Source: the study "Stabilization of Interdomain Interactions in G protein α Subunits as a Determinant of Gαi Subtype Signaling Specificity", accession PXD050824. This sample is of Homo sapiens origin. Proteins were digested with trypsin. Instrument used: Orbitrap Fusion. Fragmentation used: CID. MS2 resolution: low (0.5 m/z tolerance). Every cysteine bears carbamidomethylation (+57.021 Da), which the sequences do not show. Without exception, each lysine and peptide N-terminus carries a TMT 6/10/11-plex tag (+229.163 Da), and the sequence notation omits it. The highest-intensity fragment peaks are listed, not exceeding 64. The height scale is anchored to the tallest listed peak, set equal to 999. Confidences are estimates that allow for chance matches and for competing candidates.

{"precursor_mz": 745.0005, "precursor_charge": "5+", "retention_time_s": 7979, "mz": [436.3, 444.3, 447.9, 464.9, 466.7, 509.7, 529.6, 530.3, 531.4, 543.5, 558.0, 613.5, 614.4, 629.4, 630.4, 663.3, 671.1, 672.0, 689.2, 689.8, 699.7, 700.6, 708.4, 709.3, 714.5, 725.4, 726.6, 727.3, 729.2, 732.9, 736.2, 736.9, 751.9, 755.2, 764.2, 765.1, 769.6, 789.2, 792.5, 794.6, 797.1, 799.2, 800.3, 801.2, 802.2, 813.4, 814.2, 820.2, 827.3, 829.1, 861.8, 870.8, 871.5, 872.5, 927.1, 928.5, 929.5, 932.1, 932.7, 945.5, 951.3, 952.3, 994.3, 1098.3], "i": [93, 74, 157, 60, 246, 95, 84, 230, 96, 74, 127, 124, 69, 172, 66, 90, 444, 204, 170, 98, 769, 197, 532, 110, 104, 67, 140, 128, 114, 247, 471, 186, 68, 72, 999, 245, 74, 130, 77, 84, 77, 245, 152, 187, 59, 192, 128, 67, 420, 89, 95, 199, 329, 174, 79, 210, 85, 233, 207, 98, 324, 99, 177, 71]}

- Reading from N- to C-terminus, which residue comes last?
  Lysine (K).

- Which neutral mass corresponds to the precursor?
  Mass (neutral) 3719.966 Da, computed as (m/z − 1.00728) × 5.

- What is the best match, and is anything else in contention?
  GDINIEGPSMNIEGPDLNVEGPEGGLKGPK (confidence 99%)

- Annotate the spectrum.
  m/z 764.2: y11++
m/z 699.7: y10++
m/z 708.4: y17+++
m/z 736.2: b12++
m/z 671.1: y9++
m/z 827.3: y20+++
m/z 871.5: b6
m/z 951.3: y24+++
m/z 932.1: y23+++
m/z 530.3: y3
m/z 928.5: b7
m/z 872.5: b6 13C
m/z 629.4: b4
m/z 558.0: y7++
m/z 531.4: y3 13C
m/z 929.5: b7 13C
m/z 529.6: y6++
m/z 927.1: y14++
m/z 444.3: y4++
m/z 1098.3: b19++
m/z 725.4: b5-NH3
m/z 630.4: b4 13C

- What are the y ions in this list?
  y3, y4, y6, y7, y9, y10, y11, y14, y17, y20, y23 and y24.

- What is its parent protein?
  Neuroblast differentiation-associated protein AHNAK (AHNAK, Q09666), residues 3501 to 3530.